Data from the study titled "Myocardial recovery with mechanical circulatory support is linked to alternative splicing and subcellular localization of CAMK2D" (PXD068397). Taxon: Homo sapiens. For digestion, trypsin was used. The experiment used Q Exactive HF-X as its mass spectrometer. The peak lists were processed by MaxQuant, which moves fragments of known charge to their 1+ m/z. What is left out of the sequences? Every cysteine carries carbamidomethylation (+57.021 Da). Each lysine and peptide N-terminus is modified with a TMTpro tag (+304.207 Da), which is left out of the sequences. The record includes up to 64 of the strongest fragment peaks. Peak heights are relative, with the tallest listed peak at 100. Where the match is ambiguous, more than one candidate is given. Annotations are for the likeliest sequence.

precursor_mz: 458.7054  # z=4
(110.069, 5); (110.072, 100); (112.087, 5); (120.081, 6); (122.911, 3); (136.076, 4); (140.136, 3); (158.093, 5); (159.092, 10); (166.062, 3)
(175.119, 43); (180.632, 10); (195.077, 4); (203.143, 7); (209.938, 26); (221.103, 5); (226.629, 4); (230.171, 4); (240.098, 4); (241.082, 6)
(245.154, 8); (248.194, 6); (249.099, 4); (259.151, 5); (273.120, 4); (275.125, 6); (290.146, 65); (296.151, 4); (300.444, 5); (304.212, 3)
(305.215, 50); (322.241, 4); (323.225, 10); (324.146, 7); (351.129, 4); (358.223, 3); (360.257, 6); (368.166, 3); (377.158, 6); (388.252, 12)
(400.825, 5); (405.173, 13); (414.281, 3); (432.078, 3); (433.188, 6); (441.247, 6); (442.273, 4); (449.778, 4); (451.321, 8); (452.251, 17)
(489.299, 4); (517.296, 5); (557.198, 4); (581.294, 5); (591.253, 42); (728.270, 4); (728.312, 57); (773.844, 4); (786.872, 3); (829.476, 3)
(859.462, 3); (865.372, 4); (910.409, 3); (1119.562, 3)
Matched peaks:
y1 +R	175.119
y2 +D	290.146
y3 +D	405.173
y4 +W	591.253
y5 +H	728.312
y6 +H	865.372
y6++	433.188
b1 +M[+15.9949]	452.251
b2 +E	581.294
y1-NH3	158.093
y2-NH3	273.120
b2-CH4SO	517.296
internal HH	275.125
internal HW-CO	296.151
internal HW	324.146
imm(H)	110.072
imm(R-NH3)	112.087
imm(W)	159.092
cleaved tag	305.215
Potential peptides:
  M[+15.9949]EEEQHHWDDR, 99%
Monoisotopic mass: 1830.7916 Da
Precursor error: +0.5 ppm
Explained intensity: 65%
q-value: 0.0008
Protein: Zinc finger RNA-binding protein (ZFR, Q96KR1)
Residues: 671-681
Protein's organism: Homo sapiens
Measured neutral mass: 1830.792 Da
Stretches of unproven order: E3-Q5